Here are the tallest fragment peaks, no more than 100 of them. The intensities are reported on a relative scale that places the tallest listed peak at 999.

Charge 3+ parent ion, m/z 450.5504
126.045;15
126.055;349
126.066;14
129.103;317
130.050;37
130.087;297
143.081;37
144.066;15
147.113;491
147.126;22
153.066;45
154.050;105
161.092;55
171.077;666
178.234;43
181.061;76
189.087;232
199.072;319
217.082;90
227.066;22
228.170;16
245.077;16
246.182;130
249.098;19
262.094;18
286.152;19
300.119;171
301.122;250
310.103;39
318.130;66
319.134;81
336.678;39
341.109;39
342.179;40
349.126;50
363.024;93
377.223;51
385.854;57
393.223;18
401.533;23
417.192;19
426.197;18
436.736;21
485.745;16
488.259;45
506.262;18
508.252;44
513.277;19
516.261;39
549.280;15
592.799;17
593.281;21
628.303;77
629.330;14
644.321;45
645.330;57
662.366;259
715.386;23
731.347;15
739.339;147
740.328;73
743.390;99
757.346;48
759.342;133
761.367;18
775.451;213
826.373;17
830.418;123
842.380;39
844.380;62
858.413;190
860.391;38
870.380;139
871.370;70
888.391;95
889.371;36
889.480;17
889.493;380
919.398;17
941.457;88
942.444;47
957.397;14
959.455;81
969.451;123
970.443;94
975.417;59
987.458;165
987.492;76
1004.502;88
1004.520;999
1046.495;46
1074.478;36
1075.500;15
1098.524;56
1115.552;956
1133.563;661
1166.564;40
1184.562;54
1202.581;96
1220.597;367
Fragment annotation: y1 at 147.113, y2 at 246.182, y3 at 377.223, y4 at 506.262, y5 at 662.366, y6 at 775.451, y7 at 889.493, y8 at 1004.520, y9 at 1133.563, y10 at 1220.597, b2 at 217.082, b7 at 844.380, y1-H2O at 129.103, y1-NH3 at 130.087, y2-H2O at 228.170, y4-H2O at 488.259, y7-NH3++ at 436.736, y8-NH3 at 987.492, y9-H2O at 1115.552, y10-H2O at 1202.581, b2-H2O at 199.072, b7-H2O at 826.373, a2 at 189.087, a3 at 318.130, int(ED-H2O) at 227.066, int(ED) at 245.077, int(RE) at 286.152, int(REM) at 417.192, int(NIRE) at 513.277, int(REMV) at 516.261
Rank 1: ESEDNIREMVK
Probability: 99%
Could also be: none found
Mods: none; Chemical formula: C54H92N16O22S; Precursor mass error: +0.1 ppm; Backbone bonds with an ion: 10 of 10; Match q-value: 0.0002; From protein: Prefoldin subunit 1 (LOC113495979, A0A7E5VR98); Species: Trichoplusia ni; Measured neutral mass: 1348.629 Da; Order taken from the database: none

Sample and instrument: The study's record names Spodoptera frugiperda and Trichoplusia ni. Recorded for this sample: strain: High Five; material: cells; extract: tryptic peptides, high pH reversed-phase prefractionated; method: MaxQuant Andromeda peak list, HCD FTMS. Digestion protease: trypsin. Where isotope peaks gave a fragment's charge, it was converted to its singly charged m/z.